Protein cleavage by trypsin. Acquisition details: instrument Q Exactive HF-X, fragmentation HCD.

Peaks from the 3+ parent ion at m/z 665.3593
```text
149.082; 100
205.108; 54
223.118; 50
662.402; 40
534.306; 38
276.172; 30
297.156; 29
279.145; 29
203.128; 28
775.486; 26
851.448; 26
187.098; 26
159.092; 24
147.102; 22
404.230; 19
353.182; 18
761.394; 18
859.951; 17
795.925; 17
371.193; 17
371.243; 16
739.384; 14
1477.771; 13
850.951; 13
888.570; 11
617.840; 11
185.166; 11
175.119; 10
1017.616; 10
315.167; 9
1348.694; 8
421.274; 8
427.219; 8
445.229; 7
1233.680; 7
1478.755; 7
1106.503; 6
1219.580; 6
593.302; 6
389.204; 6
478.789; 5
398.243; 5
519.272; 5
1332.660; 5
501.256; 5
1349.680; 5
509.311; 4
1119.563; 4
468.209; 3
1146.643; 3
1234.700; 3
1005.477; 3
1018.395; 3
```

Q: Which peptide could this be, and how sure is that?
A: FKQIEDSEEIIKYVPR
Estimated confidence: confident, 99%

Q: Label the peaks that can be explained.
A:
ion	m/z
y1	175.119
y3	371.243
y4	534.306
y5	662.402
y6	775.486
y7	888.570
y8	1017.616
y8²⁺	509.311
y9	1146.643
y10	1233.680
y12	1477.771
y12²⁺	739.384
y13²⁺	795.925
y14²⁺	859.951
b2	276.172
b3	404.230
b6	761.394
b9	1106.503
b10	1219.580
b11	1332.660
y14-H2O²⁺	850.951
y14-NH3²⁺	851.448
b5-NH3²⁺	315.167
int(QIE-H2O)	353.182
int(QIE)	371.193

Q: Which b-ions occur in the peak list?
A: b2, b3, b6, b9, b10 and b11.